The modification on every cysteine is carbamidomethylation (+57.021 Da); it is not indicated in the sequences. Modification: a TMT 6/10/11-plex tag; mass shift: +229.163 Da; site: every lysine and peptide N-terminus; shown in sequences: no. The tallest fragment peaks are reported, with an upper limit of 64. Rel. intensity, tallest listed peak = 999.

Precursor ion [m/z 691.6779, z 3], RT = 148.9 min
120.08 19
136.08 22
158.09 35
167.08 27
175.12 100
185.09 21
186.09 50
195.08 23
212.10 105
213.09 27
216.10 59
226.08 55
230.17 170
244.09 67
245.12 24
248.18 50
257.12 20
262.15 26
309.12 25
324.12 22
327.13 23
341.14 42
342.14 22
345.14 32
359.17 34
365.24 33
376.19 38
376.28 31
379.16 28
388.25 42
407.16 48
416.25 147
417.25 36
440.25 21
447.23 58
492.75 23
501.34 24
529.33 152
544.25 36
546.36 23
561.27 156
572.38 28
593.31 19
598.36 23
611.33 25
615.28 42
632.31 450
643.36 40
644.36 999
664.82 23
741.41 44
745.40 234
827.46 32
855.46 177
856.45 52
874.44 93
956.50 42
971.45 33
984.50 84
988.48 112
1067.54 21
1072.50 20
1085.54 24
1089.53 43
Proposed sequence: WLDPNETNEIANANSR, 0.99
Mods: only the fixed ones
Elemental formula: C85[13C]4H138N25[15N]O31
Calculated mass: 2072.0126 Da
Precursor mass error: -0.3 ppm
From protein: Large ribosomal subunit protein eL19 (RPL19, P84098)
Location: 23-38
Protein's organism: Homo sapiens
Precursor neutral mass: 2072.012 Da
Cleavage: one end was not made by the enzyme
Annotation:
b3 644.36
y6 632.31
y7 745.40
b5 855.46
whole tag 230.17
y5 561.27
b2 529.33
b1 416.25
y9 988.48
internal PN 212.10
y1 175.12
y8 874.44
b6 984.50
internal NE 244.09
internal TN 216.10
y4 447.23
internal NE-H2O 226.08
internal AN 186.09
b4 741.41
y10 1089.53
internal PNE 341.14
y6-NH3 615.28
a6 956.50
a1 388.25
y3 376.19
y5-NH3 544.25
y1-NH3 158.09
y3-NH3 359.17
y9-NH3 971.45
internal NET 345.14
a5 827.46
internal DP 213.09
y2 262.15
a2 501.34
b7 1085.54
y2-NH3 245.12
internal DPN 327.13
internal DP-CO 185.09
b7-H2O 1067.54
y10-NH3 1072.50
internal ANA 257.12

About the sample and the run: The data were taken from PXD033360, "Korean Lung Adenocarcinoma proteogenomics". Species of origin: Homo sapiens. Experimental condition: material: lung tissue; clinical group: never-smoker lung adenocarcinoma without EGFR or ALK alteration; extract: tryptic peptides, high-pH reversed-phase fraction, global proteome; fraction: 9. Proteins were digested with trypsin. These are HCD spectra acquired on Q Exactive.